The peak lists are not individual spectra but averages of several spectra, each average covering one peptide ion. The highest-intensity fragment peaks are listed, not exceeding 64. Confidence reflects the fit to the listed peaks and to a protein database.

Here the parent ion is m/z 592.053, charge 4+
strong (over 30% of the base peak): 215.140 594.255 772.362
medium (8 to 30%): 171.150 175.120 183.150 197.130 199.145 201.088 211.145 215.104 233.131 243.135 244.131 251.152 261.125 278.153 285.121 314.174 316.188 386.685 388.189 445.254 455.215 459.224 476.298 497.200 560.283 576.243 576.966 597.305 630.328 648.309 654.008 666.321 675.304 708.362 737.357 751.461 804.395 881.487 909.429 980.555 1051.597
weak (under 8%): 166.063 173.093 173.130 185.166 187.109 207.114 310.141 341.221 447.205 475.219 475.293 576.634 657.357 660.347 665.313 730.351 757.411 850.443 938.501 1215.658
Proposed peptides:
- ELYAVANREPVTIHPDDAQAR (prob. 99%)
Chemical formula: C102H161N31O34; Calculated mass: 2364.1822 Da; Bond coverage: 11 of 20
Peak identities: y1 = 175.120, int PV = 197.130, a2 = 215.140, b2 = 243.135, int IH = 251.152, y7^2+ = 386.685, b3-H2O = 388.189, y4 = 445.254, y8^2+ = 455.215, b4-H2O = 459.224, y5 = 560.283, y16^3+ = 597.305, y17^3+ = 630.328, y18^3+ = 654.008, y12^2+ = 660.347, y6 = 675.304, y19^3+ = 708.362, y7 = 772.362, y8 = 909.429

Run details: The sample was obtained from Escherichia coli. The method of fragmentation was HCD.